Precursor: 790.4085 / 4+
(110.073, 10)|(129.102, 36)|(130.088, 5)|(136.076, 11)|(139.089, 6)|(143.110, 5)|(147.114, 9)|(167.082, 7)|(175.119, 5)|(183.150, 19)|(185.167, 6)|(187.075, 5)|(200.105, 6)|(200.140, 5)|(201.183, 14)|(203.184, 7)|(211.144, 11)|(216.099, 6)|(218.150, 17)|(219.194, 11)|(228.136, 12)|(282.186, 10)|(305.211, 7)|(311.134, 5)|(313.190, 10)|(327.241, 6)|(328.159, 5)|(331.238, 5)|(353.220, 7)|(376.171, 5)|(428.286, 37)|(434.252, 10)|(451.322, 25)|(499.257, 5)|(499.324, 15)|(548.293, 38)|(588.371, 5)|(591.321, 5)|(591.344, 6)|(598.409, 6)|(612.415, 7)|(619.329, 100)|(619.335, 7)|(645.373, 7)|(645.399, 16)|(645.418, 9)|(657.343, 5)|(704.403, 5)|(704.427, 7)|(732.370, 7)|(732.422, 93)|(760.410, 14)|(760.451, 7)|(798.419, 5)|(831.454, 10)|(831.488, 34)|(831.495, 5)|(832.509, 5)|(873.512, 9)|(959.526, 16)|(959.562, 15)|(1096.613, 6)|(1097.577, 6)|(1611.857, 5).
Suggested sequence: [iTRAQ8plex]-ENALVQMADGSQAQLAMSHLNGHK[iTRAQ8plex] [fairly high, 90%]
Formula: C119[13C]14H220N40[15N]2O42S2
Theoretical neutral mass: 3157.6222 Da
Explained intensity: 34%
Cleavages seen: 10 of 23
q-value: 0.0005
Protein: Polypyrimidine tract-binding protein 1 (PTBP1, A0ABI8A651)
Neutral mass: 3157.605 Da
Fragment ions: 732.422 = b(4), 548.293 = b(2), 831.488 = b(5), 451.322 = y(1), 645.399 = y(3), 959.562 = b(6), 434.252 = b(1), 110.073 = H immonium, 704.427 = a(4), 305.211 = cleaved tag, 619.335 = b(3), 1096.613 = y(7), 591.344 = a(3), 588.371 = y(2), 328.159 = int. QAQ

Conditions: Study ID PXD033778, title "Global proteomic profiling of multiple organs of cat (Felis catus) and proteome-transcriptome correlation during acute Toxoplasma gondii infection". The sample comes from Felis catus. Experimental condition: time: 7 days post-infection. For digestion, trypsin was used. Analysis was carried out on TripleTOF 5600.